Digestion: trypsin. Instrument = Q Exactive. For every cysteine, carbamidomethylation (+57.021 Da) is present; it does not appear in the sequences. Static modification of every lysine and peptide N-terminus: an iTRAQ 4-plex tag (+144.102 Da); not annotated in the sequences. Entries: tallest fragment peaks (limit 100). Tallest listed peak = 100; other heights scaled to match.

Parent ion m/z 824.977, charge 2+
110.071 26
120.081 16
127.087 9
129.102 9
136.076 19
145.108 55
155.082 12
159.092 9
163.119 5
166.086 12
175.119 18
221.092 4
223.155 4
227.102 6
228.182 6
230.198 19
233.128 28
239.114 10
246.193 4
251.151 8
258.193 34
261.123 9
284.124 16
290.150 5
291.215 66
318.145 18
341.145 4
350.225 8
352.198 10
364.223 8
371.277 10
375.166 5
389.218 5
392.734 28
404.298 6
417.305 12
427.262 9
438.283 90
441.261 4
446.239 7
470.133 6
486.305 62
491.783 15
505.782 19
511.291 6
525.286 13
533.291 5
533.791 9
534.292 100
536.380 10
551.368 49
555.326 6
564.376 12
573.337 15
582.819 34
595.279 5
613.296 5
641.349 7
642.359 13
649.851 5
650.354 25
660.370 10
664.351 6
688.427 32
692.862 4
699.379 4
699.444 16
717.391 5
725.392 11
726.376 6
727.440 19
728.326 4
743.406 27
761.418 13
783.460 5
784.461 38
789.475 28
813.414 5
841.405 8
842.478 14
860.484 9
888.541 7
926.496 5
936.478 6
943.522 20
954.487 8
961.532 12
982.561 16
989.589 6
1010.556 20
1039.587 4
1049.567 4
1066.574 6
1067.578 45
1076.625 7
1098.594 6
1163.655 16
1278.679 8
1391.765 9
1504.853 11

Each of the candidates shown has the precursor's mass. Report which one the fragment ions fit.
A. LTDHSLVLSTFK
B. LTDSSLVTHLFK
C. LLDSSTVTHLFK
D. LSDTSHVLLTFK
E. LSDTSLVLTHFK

Answer: C
Ion matches (b and y): 4 for A, 12 for B, 20 for C, 4 for D and 8 for E.

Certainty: high
Fragment ions:
mz,ion
110.071,imm(H)
120.081,imm(F)
145.108,cleaved tag
223.155,HL-CO internal
230.198,a_1
239.114,TH internal
251.151,HL internal
258.193,b_1
291.215,y_1
352.198,THL internal
371.277,b_2
438.283,y_2
486.305,b_3
551.368,y_3
555.326,b_4-H2O
573.337,b_4
642.359,b_5-H2O
660.370,b_5
688.427,y_4
743.406,b_6-H2O
761.418,b_6
789.475,y_5
842.478,b_7-H2O
860.484,b_7
888.541,y_6
943.522,b_8-H2O
961.532,b_8
989.589,y_7
1076.625,y_8
1098.594,b_9
1163.655,y_9
1278.679,y_10
1391.765,y_11